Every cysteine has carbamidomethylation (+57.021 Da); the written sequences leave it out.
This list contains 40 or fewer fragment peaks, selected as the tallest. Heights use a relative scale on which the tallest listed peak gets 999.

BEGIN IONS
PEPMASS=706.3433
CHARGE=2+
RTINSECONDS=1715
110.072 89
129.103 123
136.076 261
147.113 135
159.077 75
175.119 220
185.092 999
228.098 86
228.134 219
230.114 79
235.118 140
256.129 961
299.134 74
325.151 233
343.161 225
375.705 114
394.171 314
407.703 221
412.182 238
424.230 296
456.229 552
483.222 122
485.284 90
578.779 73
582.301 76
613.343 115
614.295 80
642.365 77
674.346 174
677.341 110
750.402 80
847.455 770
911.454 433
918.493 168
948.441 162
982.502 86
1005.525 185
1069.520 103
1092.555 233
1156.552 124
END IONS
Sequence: (+42.01)-AAASSAPHQM(+15.99)QVR [secure, 99%]
Mods: acetylation on the N-terminus and oxidation on M10 | Mass error: +3.3 ppm | Intensity explained: 85% | Bonds covered: 7 of 12 | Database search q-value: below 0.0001 | Source protein: ZZ-type domain-containing protein (sqst-1, Q22436) | Neutral mass: 1410.672 Da | Order not fixed by the main ion series: A1-A2, S5-A6, Q9-V12
Explained peaks: 185.09 b2, 256.13 b3, 847.46 y7-CH4SO, 456.23 y7++, 911.45 y7, 424.23 y7-CH4SO++, 412.18 b5-H2O, 325.15 b4-H2O, 1092.56 y10-CH4SO, 343.16 b4, 407.70 y6++, 175.12 y1, 228.13 a3, 1005.53 y9-CH4SO, 674.35 precursor-CH4SO++, 918.49 y8-CH4SO, 235.12 int. PH, 1156.55 y10, 483.22 b6-H2O, 613.34 y5-CH4SO, 375.71 y6-CH4SO++, 677.34 y5, 1069.52 y9, 485.28 y4-CH4SO, 110.07 H immonium, 750.40 y6-CH4SO, 614.30 y11++, 230.11 int. AAS, 582.30 y11-CH4SO++, 159.08 int. AS, 578.78 y10++

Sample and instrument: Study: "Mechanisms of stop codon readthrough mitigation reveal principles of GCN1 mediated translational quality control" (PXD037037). The study's record names Caenorhabditis elegans and Homo sapiens. The protease here was trypsin. MS instrument: Q Exactive HF | fragmentation: HCD.